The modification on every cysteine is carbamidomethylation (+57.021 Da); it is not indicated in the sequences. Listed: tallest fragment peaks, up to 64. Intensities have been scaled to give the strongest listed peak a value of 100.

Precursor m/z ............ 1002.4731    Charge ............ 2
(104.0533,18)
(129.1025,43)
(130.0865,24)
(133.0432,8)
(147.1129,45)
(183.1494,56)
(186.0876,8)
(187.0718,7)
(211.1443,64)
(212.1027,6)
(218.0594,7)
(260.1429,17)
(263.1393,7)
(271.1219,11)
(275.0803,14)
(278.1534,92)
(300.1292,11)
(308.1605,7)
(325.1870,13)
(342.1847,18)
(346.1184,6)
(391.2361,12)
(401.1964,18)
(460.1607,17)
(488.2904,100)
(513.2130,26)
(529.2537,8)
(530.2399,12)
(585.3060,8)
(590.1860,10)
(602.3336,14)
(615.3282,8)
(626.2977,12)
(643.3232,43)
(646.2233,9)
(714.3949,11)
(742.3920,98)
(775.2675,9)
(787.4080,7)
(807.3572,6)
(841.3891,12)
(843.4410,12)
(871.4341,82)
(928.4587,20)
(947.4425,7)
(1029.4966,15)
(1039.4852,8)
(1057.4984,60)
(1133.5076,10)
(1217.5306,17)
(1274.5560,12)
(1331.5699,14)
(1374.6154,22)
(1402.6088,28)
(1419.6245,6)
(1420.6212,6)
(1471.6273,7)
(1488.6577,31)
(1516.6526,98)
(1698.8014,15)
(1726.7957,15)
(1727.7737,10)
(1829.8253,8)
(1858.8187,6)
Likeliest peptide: (+42.01)-AMRELVEGECGGANPLMK, probability 0.99
Mods: acetylation on the N-terminus
Calculated mass: 2002.9275 Da
Bonds covered: 15 of 17
Species: Mus musculus
Neutral mass: 2002.932 Da
Order not shown by the fragments: A1-R3
Annotated peaks: 147.1129 y1, 278.1534 y2, 391.2361 y3, 488.2904 y4, 602.3336 y5, 787.4080 y8, 947.4425 y9, 1133.5076 y11, 401.1964 b3, 530.2399 b4, 643.3232 b5, 742.3920 b6, 871.4341 b7, 928.4587 b8, 1057.4984 b9, 529.2537 b9++, 1217.5306 b10, 1274.5560 b11, 1331.5699 b12, 1402.6088 b13, 1516.6526 b14, 807.3572 b15++, 1726.7957 b16, 129.1025 y1-H2O, 130.0865 y1-NH3, 260.1429 y2-H2O, 585.3060 y5-NH3, 513.2130 b4-NH3, 626.2977 b5-NH3, 1039.4852 b9-H2O, 615.3282 a5, 714.3949 a6, 843.4410 a7, 1374.6154 a13, 1488.6577 a14, 1698.8014 a16, 183.1494 PL-CO internal, 186.0876 AN internal, 187.0718 EG internal, 211.1443 PL internal, 212.1027 NP internal, 218.0594 CG internal, 275.0803 CGG internal, 300.1292 GGAN internal, 325.1870 NPL internal, 342.1847 PLM internal, 346.1184 CGGA internal, 104.0533 immonium M, 133.0432 immonium C(cam)

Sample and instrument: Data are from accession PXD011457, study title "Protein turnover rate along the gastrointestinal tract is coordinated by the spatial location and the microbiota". Species of origin: Mus musculus. Recorded for this sample: fraction: SAX fraction pH 11. Peptides were produced with trypsin as the protease. MS2 fragmentation method: HCD.